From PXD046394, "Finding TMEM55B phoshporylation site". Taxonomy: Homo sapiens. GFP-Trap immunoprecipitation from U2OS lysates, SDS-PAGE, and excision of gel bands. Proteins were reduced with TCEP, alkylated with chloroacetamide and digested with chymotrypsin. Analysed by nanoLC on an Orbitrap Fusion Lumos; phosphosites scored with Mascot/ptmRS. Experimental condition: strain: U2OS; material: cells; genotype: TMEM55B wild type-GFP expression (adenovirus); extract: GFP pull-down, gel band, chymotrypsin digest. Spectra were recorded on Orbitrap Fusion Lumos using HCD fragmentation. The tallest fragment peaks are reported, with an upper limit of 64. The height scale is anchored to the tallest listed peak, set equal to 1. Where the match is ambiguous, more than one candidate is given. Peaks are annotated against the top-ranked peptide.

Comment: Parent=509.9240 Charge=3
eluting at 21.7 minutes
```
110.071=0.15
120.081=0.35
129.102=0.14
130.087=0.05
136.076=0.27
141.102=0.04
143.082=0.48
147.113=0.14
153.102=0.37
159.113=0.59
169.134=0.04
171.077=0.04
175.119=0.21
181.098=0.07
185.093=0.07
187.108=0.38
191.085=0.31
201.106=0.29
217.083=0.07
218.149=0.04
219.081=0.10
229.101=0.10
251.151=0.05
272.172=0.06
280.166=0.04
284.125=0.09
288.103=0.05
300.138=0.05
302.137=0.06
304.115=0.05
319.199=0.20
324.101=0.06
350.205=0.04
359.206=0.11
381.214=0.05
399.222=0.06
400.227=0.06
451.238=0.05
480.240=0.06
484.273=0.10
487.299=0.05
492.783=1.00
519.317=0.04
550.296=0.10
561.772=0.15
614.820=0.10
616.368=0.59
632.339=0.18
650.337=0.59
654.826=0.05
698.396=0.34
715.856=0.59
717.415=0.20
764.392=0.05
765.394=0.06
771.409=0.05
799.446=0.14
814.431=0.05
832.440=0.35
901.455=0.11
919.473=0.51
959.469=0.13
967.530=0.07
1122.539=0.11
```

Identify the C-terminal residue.
Arginine, i.e. R.

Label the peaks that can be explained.
175.119 [y1] | 632.339 [y6] | 492.783 [y9++] | 550.296 [y10++] | 614.820 [y11++] | 650.337 [y12++] | 715.856 [y13++] | 229.101 [b2] | 300.138 [b3] | 771.409 [y7-NH3] | 967.530 [y9-NH3] | 484.273 [y9-NH3++] | 201.106 [a2]

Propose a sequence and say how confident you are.
1) PMAEDPVRPSSSVR 0.99

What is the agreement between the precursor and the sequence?
Compared with the calculated m/z (509.9243), the error amounts to -0.6 ppm.

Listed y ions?
y1, y6, y9, y10, y11, y12 and y13.

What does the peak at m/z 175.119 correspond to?
Peak at m/z 175.119, assigned y1: the last residue (R), charge 1+.

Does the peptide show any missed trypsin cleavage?
Zero missed sites.